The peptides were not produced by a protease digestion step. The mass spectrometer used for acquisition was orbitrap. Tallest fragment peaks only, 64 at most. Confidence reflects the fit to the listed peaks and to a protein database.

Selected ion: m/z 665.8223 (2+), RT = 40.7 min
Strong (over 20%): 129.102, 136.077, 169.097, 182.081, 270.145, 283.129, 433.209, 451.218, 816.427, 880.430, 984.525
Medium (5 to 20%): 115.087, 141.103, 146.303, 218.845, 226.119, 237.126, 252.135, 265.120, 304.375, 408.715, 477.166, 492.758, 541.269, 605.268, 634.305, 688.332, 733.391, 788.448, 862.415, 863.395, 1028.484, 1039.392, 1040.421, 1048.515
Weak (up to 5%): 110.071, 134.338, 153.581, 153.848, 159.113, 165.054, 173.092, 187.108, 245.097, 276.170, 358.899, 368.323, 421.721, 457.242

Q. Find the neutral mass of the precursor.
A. 1329.630 Da, where the mass equals 2 times (m/z − 1.00728).

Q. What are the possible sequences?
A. KFKDDVM[+15.9949]PATY
P(correct): 99%

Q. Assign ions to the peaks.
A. 880.430 [b7+]; 283.129 [y2+]; 816.427 [b7-CH4SO+]; 451.218 [y4+]; 169.097 [internal PA]; 182.081 [y1+]; 433.209 [y4-H2O+]; 270.145 [internal PAT]; 136.077 [immonium Y]; 265.120 [y2-H2O+]; 141.103 [internal PA-CO]; 252.135 [internal PAT-H2O]; 733.391 [b6+]; 1048.515 [b9+]; 862.415 [b7-H2O+]; 863.395 [b7-NH3+]; 477.166 [internal DDVM[+15.9949]]; 276.170 [b2+]; 245.097 [internal M[+15.9949]P]; 173.092 [internal AT]

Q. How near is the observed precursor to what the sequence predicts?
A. Compared with the calculated m/z (665.8210), the error amounts to +1.9 ppm.

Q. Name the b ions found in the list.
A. b2, b6, b7 and b9.